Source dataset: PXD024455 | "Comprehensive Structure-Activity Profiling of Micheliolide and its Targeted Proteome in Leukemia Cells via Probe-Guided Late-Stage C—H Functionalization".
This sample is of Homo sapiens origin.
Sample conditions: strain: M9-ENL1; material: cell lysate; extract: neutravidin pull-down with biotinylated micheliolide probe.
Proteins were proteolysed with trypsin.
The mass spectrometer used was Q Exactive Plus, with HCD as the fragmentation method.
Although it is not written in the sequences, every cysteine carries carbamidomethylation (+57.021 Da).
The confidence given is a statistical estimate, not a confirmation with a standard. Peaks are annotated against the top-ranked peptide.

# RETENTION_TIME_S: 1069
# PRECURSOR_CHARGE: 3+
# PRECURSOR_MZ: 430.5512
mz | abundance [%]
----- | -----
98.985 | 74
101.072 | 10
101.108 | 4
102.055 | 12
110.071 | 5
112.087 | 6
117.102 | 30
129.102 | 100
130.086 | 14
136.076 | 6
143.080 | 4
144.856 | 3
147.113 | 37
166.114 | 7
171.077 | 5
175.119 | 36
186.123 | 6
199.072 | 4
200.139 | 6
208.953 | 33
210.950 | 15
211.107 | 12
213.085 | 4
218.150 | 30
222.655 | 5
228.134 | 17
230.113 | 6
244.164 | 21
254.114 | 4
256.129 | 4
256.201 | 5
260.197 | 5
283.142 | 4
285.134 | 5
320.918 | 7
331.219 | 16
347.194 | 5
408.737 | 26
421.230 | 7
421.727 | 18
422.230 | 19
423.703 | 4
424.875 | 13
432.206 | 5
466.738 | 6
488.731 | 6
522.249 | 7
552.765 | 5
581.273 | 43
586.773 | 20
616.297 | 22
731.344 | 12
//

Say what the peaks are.
101.07 imm Q
101.11 a1
102.06 imm E
112.09 imm R-NH3
166.11 y2(2+)
175.12 y1
186.12 b2
222.66 y3(2+)
331.22 y2
424.88 prec-NH3(3+)
488.73 y8(2+)
552.77 y9(2+)
581.27 y10(2+)

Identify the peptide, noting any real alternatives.
#1 KGQGGECEIRR	0.99